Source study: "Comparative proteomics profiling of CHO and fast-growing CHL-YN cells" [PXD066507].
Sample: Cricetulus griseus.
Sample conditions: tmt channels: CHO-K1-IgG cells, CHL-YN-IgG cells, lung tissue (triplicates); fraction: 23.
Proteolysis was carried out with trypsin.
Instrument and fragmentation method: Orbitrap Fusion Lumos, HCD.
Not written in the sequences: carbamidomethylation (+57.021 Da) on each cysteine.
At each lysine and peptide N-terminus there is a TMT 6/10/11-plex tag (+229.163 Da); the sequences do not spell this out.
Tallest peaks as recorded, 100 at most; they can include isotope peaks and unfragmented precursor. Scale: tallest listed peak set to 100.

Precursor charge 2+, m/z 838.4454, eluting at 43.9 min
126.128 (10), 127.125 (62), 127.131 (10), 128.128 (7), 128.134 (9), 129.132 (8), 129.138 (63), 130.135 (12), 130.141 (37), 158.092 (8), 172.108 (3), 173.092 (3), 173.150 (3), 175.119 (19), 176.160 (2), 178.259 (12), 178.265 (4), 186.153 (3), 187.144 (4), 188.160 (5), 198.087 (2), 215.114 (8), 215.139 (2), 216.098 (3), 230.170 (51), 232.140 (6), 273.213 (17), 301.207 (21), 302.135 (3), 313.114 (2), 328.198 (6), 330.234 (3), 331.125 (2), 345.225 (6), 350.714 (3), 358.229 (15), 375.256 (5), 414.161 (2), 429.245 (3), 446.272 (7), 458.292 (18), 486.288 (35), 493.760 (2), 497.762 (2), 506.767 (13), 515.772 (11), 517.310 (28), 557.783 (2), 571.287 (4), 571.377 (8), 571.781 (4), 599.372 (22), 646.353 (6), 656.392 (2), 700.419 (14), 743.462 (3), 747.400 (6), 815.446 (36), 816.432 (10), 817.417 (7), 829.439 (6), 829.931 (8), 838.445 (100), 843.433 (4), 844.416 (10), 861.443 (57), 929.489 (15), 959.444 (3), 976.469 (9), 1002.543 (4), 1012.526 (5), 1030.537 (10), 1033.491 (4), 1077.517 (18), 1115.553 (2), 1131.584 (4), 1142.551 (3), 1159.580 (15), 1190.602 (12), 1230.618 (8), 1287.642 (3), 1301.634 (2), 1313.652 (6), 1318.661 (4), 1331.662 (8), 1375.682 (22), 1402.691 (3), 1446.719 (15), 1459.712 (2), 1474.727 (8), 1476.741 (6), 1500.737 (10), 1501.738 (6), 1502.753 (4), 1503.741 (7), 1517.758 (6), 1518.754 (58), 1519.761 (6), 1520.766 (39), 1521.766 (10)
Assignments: 175.119 y1+; 232.140 y2+; 345.225 y3+; 446.272 y4+; 517.310 y5+; 646.353 y6+; 747.400 y7+; 861.443 y8+; 976.469 y9+; 1077.517 y10+; 1190.602 y11+; 1318.661 y12+; 1375.682 y13+; 301.207 b1+; 358.229 b2+; 486.288 b3+; 599.372 b4+; 700.419 b5+; 815.446 b6+; 929.489 b7+; 1030.537 b8+; 1159.580 b9+; 1230.618 b10+; 1331.662 b11+; 158.092 y1-NH3+; 215.114 y2-NH3+; 328.198 y3-NH3+; 429.245 y4-NH3+; 843.433 y8-H2O+; 844.416 y8-NH3+; 959.444 y9-NH3+; 1301.634 y12-NH3+; 1012.526 b8-H2O+; 1142.551 b9-NH3+; 1313.652 b11-H2O+; 273.213 a1+; 330.234 a2+; 458.292 a3+; 571.377 a4+; 1002.543 a8+; 1131.584 a9+; 829.439 parent-H2O++; 829.931 parent-NH3++; 838.445 parent++; 173.092 internal AT; 187.144 internal LT-CO; 198.087 internal NT-H2O; 215.139 internal LT; 216.098 internal NT; 302.135 internal TEA; 313.114 internal TDN-H2O; 331.125 internal TDN; 230.170 tag ion; 126.128 reporter; 127.125 reporter; 127.131 reporter; 128.128 reporter; 128.134 reporter; 129.132 reporter; 129.138 reporter; 130.135 reporter; 130.141 reporter
Rank 1: AGQLTDNTEATLGR (almost certain, 99%)
Modifications: only the fixed ones | Elemental formula: C66[13C]4H119N20[15N]O26 | Theoretical neutral mass: 1674.8740 Da | Mass error: +1.4 ppm | Backbone bonds with an ion: 13 of 13 | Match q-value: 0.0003 | Precursor neutral mass: 1674.876 Da